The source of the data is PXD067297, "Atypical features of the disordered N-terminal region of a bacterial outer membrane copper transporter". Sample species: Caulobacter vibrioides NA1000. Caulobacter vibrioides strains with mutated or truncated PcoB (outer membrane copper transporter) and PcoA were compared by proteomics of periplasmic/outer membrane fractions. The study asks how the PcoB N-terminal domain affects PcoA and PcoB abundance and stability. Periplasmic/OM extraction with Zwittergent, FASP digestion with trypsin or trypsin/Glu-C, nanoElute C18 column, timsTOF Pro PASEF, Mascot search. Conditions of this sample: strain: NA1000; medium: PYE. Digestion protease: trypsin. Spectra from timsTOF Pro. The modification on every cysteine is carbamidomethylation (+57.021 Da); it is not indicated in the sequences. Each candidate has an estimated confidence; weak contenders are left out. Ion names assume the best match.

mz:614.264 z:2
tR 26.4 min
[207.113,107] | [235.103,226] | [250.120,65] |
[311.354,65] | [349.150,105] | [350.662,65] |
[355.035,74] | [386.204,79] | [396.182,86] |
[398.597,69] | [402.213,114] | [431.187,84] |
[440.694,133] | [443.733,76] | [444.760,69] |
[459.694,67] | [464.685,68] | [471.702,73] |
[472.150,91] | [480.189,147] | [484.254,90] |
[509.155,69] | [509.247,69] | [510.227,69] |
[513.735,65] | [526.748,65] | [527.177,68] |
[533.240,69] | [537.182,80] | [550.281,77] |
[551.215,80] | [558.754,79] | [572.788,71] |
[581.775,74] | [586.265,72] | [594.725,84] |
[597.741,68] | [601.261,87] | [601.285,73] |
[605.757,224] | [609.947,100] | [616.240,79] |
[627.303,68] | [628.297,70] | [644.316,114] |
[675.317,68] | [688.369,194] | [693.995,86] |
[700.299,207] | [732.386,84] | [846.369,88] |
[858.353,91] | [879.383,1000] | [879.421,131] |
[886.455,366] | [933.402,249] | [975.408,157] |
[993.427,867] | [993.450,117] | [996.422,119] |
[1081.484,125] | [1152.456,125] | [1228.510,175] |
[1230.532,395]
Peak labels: 879.383 = y7, 993.427 = y8, 349.150 = b3, 933.402 = b8, 431.187 = y7-H2O++, 975.408 = y8-H2O, 207.113 = a2, 605.757 = precursor-NH3++
Top candidate: SFNPTRDDFE 45%
Measured neutral mass: 1226.513 Da